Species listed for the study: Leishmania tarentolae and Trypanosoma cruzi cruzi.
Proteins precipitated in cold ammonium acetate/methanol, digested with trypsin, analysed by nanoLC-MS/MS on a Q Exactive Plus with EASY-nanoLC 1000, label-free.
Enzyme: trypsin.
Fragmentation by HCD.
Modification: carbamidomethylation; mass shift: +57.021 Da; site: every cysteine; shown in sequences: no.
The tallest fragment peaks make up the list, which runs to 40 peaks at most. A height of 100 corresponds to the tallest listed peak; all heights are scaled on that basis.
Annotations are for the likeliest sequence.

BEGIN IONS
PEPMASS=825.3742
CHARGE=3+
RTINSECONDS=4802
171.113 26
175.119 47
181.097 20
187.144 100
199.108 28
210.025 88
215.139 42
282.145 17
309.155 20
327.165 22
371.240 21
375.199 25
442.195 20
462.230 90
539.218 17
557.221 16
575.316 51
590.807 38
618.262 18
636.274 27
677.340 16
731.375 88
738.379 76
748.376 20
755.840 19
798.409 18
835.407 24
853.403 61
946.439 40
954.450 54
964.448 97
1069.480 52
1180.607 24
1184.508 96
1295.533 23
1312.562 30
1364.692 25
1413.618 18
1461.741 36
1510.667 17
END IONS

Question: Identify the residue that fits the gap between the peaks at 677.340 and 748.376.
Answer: Here the gap is 71.036, a match for alanine (A) with its residue mass of 71.037.

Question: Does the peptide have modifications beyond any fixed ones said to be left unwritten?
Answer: Nope.

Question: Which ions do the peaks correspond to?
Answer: 175.119: y1 | 375.199: y3 | 462.230: y4 | 575.316: y5 | 738.379: y6 | 853.403: y7 | 954.450: y8 | 1069.480: y9 | 1184.508: y10 | 1312.562: y11 | 1413.618: y12 | 1510.667: y13 | 755.840: y13++ | 215.139: b2 | 677.340: b6 | 748.376: b7 | 835.407: b8 | 964.448: b9 | 1295.533: y11-NH3 | 946.439: b9-H2O | 187.144: a2 | 171.113: int(PT-CO) | 181.097: int(PT-H2O) | 199.108: int(PT) | 309.155: int(PTQ-H2O) | 327.165: int(PTQ) | 442.195: int(PTQD) | 557.221: int(PTQDD) | 636.274: int(PHNASE)

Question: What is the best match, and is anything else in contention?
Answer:
* TLNPHNASEPTQDDTDYLSAER (prob. 99%)

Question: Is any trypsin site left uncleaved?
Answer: Zero.